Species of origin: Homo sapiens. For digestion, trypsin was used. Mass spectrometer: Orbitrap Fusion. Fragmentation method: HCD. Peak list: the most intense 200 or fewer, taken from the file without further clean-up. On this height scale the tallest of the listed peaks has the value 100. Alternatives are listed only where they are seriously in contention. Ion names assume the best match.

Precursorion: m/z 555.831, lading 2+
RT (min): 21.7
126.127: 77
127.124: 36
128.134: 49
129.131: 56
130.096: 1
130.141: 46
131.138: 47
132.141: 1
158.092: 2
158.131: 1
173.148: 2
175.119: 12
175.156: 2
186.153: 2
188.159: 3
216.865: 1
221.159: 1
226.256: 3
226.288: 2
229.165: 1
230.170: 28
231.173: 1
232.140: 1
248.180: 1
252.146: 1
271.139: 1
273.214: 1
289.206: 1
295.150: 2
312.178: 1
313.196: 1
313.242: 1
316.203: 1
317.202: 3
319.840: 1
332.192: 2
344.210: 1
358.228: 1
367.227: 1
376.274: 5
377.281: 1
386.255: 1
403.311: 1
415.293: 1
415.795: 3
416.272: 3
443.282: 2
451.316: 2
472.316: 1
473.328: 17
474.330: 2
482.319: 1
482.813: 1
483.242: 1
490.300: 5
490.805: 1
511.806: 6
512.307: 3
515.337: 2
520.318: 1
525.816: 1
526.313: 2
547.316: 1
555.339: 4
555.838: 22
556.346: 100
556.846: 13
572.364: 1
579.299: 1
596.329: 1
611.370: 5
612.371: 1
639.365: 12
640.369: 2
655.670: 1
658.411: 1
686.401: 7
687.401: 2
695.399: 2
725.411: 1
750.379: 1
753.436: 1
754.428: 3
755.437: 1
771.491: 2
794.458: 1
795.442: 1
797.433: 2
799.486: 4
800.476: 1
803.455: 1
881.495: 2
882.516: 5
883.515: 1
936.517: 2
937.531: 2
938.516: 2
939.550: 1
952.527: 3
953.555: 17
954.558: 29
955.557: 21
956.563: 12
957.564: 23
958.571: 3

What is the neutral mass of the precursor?
The calculation (m/z − 1.00728) × 2 returns 1109.647 Da.

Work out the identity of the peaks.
{"175.119": "y1 +R", "312.178": "y2 +H", "596.329": "y5 +GNL", "695.399": "y6 +V", "794.458": "y7 +V", "317.202": "b1 +[+229.1629]-S", "416.272": "b2 +V", "515.337": "b3 +V", "572.364": "b4 +G", "686.401": "b5 +N", "799.486": "b6 +L", "158.092": "y1-17", "295.150": "y2-17", "579.299": "y5-17", "289.206": "a1", "658.411": "a5", "771.491": "a6", "547.316": "p-17^2", "230.170": "cleaved tag", "126.127": "reporter ion", "127.124": "reporter ion", "128.134": "reporter ion", "129.131": "reporter ion", "130.141": "reporter ion", "131.138": "reporter ion", "132.141": "reporter ion 13C", "231.173": "cleaved tag 13C", "687.401": "b5 13C"}

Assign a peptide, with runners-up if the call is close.
[+229.1629]-SVVGNLHR (0.99)

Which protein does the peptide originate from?
28S rRNA (cytosine(4447)-C(5))-methyltransferase (NOP2, P46087), residues 424 to 431.

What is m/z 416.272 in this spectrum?
Assignment for m/z 416.272: b2, i.e. the first 2 residues (SV), charge 1+.